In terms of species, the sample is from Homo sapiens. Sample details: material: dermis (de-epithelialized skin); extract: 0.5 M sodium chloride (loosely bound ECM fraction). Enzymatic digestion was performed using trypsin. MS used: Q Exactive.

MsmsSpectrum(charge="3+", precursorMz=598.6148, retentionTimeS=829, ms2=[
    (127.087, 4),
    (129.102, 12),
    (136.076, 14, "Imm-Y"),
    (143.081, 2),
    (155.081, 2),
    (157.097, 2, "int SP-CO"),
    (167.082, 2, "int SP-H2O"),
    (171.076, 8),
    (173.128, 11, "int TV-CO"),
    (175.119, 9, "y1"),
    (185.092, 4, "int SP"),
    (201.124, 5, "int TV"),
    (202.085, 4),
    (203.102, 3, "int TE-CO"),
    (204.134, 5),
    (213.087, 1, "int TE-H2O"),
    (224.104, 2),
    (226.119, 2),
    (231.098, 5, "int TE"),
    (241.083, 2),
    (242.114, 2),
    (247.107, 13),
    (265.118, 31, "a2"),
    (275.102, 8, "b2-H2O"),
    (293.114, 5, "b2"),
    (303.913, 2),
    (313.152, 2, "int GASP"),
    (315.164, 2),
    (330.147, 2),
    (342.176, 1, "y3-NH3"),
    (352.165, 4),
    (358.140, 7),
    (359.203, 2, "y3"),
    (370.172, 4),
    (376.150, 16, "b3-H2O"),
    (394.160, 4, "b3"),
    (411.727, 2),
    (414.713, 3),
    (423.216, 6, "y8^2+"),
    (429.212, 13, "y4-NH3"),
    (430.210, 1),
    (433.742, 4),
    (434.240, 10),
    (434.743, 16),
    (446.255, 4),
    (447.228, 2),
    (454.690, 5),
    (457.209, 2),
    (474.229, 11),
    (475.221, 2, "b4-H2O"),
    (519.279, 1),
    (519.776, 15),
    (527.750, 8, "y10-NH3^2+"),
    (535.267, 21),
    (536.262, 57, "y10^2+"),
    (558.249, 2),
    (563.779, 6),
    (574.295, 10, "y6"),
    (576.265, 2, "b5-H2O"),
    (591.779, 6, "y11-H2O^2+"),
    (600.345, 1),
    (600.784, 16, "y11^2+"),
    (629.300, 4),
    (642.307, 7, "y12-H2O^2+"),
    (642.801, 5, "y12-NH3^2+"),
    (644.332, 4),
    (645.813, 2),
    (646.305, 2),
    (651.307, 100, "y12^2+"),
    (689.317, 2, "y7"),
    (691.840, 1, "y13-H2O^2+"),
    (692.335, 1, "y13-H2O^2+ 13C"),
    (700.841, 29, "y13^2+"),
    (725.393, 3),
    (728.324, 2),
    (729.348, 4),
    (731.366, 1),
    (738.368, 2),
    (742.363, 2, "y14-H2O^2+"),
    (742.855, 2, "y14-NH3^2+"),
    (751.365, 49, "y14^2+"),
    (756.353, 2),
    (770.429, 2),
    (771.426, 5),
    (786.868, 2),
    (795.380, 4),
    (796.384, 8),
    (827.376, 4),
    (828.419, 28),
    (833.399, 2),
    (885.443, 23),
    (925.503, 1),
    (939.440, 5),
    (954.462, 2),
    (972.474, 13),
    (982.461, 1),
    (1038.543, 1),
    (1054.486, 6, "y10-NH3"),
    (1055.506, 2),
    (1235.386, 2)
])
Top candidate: EYTVTEPERDGASPSR 0.99
Mods: none
Theoretical neutral mass: 1792.8228 Da
Precursor mass error: -0.1 ppm
Intensity explained: 59%
Cleavages seen: 10 of 15
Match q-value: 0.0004
From protein: Nidogen-1 (NID1, P14543)
Organism: Homo sapiens
Neutral mass: 1792.823 Da
Stretches of unproven order: E1-Y2, P7-E8, G11-S13, P14-S15